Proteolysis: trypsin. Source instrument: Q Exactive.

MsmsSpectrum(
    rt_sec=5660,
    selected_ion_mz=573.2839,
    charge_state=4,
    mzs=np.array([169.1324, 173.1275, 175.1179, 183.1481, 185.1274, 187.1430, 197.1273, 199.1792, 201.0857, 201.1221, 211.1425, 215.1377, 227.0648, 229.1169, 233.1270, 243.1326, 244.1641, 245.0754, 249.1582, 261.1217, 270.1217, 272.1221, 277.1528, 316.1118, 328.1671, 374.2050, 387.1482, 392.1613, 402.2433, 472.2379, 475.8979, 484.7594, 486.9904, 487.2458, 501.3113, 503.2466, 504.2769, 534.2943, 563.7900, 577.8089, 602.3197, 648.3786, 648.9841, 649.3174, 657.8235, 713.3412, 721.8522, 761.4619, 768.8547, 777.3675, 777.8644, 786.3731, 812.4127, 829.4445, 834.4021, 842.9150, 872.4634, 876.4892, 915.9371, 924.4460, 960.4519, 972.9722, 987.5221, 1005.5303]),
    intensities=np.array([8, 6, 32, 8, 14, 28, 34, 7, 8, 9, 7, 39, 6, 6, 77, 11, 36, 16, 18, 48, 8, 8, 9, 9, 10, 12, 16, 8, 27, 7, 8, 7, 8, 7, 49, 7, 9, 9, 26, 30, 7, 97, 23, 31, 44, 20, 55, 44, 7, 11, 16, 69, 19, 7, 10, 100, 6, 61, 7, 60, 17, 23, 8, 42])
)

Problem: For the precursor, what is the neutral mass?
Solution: 2289.106 Da, i.e. (m/z − 1.00728) × 4.

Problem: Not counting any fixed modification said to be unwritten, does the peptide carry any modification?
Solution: Affirmative: carbamidomethylation on C9.

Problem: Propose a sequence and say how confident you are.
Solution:
1. LTMPYLEQC[+57.0215]SVRPQFHQR (0.99)

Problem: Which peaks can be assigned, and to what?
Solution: 175.1179 y1 | 812.4127 y6 | 484.7594 y7^2+ | 534.2943 y8^2+ | 577.8089 y9^2+ | 657.8235 y10^2+ | 721.8522 y11^2+ | 786.3731 y12^2+ | 842.9150 y13^2+ | 924.4460 y14^2+ | 972.9722 y15^2+ | 648.9841 y15^3+ | 486.9904 y15^4+ | 215.1377 b2 | 713.3412 y11-NH3^2+ | 777.3675 y12-H2O^2+ | 777.8644 y12-NH3^2+ | 834.4021 y13-NH3^2+ | 915.9371 y14-NH3^2+ | 197.1273 b2-H2O | 328.1671 b3-H2O | 187.1430 a2 | 233.1270 internal PY-CO | 243.1326 internal LE | 249.1582 internal YL-CO | 261.1217 internal PY | 277.1528 internal YL | 374.2050 internal PYL | 392.1613 internal MPY | 503.2466 internal PYLE | 487.2458 y15^4+ isotope | 649.3174 y15^3+ isotope